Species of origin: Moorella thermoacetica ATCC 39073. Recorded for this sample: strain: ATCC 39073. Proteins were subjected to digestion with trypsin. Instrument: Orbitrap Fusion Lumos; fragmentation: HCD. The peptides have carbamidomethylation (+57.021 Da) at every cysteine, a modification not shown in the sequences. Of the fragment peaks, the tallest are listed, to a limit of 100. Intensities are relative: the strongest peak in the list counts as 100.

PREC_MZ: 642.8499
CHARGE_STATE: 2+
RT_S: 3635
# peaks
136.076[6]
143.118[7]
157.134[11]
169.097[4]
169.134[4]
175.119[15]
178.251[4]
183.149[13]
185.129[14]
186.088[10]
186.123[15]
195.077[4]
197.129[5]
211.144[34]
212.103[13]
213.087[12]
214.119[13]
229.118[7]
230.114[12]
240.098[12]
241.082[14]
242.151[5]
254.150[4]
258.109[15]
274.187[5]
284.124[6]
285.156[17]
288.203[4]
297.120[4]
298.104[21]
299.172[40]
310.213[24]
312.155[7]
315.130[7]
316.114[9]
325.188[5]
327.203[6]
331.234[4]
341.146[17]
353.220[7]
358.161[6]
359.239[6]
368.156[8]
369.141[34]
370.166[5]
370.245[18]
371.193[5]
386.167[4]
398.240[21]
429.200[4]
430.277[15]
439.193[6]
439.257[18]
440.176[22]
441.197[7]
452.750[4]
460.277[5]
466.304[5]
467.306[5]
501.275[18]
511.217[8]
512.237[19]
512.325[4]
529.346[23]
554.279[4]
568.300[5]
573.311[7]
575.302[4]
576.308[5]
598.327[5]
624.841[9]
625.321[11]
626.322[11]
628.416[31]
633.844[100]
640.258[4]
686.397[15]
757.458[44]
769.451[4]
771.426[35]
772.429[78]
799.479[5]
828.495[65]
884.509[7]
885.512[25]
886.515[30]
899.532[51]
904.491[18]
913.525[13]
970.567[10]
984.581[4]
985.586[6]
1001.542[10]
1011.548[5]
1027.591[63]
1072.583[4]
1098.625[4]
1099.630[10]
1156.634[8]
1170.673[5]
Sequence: QEGAAAEVVAAIR 99%
Mods: none
Elemental formula: C54H93N17O19
Mass error: +1.5 ppm
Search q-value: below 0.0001
Neutral mass: 1283.685 Da
Stretches of unproven order: none
Annotation:
ion	m/z
y(1)	175.119
y(2)	288.203
y(3)	359.239
y(4)	430.277
y(5)	529.346
y(6)	628.416
y(7)	757.458
y(8)	828.495
y(9)	899.532
y(10)	970.567
y(11)	1027.591
y(12)	1156.634
b(2)	258.109
b(3)	315.130
b(4)	386.167
y(5)-NH3	512.325
b(2)-H2O	240.098
b(2)-NH3	241.082
b(3)-H2O	297.120
b(3)-NH3	298.104
b(4)-H2O	368.156
b(4)-NH3	369.141
b(5)-H2O	439.193
b(5)-NH3	440.176
b(6)-NH3	511.217
b(7)-NH3	640.258
a(2)	230.114
p-H2O++	633.844
int AAA	214.119
int EV	229.118
int VAA	242.151
int AAEV	371.193
Probable co-eluting peptide: IANVIPVDEAIK, charge 2, m/z 641.37; its peaks: b(2) 185.129, b(3) 299.172, y(3) 331.234, b(4) 398.240, y(4) 460.277, y(5) 575.302, y(7) 771.426, y(8) 884.509